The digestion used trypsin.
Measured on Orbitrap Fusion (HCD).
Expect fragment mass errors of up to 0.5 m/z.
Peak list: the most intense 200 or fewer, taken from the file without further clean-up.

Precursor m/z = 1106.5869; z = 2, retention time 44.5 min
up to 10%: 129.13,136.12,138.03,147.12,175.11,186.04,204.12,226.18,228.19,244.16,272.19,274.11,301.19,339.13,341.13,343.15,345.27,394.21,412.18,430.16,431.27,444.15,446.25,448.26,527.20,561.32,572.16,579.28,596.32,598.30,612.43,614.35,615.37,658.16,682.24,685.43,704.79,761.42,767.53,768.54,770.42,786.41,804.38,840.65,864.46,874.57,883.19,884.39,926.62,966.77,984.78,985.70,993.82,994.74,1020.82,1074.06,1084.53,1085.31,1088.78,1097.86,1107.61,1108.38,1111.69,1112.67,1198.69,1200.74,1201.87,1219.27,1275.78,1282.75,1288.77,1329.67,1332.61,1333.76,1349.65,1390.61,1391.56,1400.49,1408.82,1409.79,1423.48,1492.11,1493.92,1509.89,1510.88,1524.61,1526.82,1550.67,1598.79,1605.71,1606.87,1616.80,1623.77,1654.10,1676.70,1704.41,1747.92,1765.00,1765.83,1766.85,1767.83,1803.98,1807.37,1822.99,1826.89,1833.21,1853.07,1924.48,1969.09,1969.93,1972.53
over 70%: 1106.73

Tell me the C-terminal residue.
K = lysine.

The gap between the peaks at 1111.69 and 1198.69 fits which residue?
Gap of 87.00 observed, consistent with residue mass 87.03 for serine (S).

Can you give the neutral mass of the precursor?
Neutral mass: 2211.159 Da; formula: (m/z − 1.00728) × 2.

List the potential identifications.
TATSSPASTPLSPMRLPATTPK
Match confidence: confident, 98%
Close rivals: none found

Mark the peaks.
147.12 (y1), 244.16 (y2), 345.27 (y3), 446.25 (y4), 614.35 (y6), 1111.69 (y10), 1198.69 (y11), 1408.82 (y13), 704.79 (y13++), 1509.89 (y14), 1765.00 (y17), 883.19 (y17++), 926.62 (y18++), 1020.82 (y20++), 274.11 (b3), 448.26 (b5), 804.38 (b9), 1329.67 (b14), 1598.79 (b16), 1969.09 (b20), 129.13 (y1-H2O), 226.18 (y2-H2O), 596.32 (y6-H2O), 1747.92 (y17-NH3), 343.15 (b4-H2O), 430.16 (b5-H2O), 527.20 (b6-H2O), 598.30 (b7-H2O), 685.43 (b8-H2O), 786.41 (b9-H2O), 1084.53 (b12-NH3), 1097.86 (precursor-H2O++), 615.37 (y6 iso1), 1112.67 (y10 iso1), 1409.79 (y13 iso1), 1510.88 (y14 iso1), 1765.83 (y17 iso1), 1969.93 (b20 iso1)